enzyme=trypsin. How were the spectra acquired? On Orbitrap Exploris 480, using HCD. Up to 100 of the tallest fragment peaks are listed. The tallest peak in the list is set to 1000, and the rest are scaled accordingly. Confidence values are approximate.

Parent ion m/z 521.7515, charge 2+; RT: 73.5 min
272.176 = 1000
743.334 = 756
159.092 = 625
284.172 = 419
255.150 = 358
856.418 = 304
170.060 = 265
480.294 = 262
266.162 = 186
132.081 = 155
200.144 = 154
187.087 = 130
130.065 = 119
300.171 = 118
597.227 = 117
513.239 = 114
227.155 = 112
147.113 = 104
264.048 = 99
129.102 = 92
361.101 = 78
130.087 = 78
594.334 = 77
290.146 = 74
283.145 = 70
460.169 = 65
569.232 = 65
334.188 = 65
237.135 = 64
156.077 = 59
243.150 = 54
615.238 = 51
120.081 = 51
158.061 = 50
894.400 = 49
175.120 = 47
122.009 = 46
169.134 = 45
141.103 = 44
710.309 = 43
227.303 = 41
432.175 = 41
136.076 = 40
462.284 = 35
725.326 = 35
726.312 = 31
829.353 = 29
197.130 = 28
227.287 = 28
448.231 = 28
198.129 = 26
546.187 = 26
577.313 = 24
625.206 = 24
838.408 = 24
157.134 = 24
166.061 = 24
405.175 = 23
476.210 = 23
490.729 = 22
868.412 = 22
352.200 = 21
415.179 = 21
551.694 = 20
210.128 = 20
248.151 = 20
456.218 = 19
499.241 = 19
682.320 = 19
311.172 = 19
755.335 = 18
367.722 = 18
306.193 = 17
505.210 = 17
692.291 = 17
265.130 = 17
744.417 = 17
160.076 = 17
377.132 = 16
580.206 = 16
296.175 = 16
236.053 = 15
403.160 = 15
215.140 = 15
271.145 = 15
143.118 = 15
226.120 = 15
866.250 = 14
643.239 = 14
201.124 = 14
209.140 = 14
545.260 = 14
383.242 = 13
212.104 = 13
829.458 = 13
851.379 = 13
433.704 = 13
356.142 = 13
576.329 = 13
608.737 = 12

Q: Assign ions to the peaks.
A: 272.18 is a2 | 743.33 is y6 | 159.09 is immonium W | 284.17 is y2 | 856.42 is y7 | 480.29 is y4 | 266.16 is y2-H2O | 300.17 is b2 | 513.24 is p-NH3 2+ | 147.11 is y1 | 264.05 is internal C[Methylthio]N | 129.10 is y1-H2O | 361.10 is internal C[Methylthio]NP | 130.09 is y1-NH3 | 594.33 is y5 | 460.17 is internal C[Methylthio]NPV | 334.19 is internal PVH | 237.14 is internal VH | 169.13 is internal PV-CO | 462.28 is y4-H2O | 726.31 is y6-NH3 | 197.13 is internal PV | 448.23 is internal NPVH | 546.19 is b4-NH3 | 577.31 is y5-NH3 | 311.17 is internal NPV | 377.13 is internal IC[Methylthio]N | 236.05 is internal C[Methylthio]N-CO | 643.24 is b5-NH3 | 209.14 is internal VH-CO | 383.24 is y3 | 212.10 is internal NP

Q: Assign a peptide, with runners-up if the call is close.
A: WIC[Methylthio]NPVHK
Estimated confidence: 0.99
Next best: none found

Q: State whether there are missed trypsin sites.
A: None present.

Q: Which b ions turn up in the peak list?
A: b2.

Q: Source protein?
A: Large ribosomal subunit protein eL15z (RPL15A, O23515), residues 150 to 157 (shared; other genes: 2).

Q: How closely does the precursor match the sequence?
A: Theory gives m/z 521.7517; the error is then -0.4 ppm.